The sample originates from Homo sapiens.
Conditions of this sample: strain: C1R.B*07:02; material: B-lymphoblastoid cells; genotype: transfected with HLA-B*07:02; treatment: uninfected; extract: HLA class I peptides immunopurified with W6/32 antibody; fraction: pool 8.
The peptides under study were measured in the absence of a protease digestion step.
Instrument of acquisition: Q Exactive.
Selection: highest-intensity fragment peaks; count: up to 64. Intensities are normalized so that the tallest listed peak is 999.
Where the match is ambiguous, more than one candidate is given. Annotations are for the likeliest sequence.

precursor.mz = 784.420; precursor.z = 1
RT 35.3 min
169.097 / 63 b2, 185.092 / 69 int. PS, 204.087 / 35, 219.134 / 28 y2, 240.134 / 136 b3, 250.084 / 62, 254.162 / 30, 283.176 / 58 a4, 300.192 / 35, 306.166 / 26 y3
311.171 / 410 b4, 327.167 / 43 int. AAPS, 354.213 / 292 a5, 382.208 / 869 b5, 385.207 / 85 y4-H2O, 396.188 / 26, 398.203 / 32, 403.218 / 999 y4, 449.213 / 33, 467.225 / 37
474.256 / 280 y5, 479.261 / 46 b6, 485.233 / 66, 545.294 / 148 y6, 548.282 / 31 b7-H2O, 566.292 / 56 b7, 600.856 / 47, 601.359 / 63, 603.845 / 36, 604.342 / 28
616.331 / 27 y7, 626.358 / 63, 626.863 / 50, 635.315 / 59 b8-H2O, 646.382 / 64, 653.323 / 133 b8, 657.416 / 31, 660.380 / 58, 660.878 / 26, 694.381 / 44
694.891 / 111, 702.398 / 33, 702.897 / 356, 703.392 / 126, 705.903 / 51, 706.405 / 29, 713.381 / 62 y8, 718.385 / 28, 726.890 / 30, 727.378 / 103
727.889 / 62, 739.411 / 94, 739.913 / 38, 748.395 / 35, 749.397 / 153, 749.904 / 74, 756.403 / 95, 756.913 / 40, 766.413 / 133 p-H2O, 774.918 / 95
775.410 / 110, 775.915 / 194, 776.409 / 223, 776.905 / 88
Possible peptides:
* APAAAPSSL, probability 99%
Modified residues: none; Theoretical neutral mass: 783.4127 Da; Intensity explained: 57%; Backbone bonds with an ion: 8 of 8; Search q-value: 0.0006; Neutral mass: 783.413 Da; Order not fixed by the main ion series: none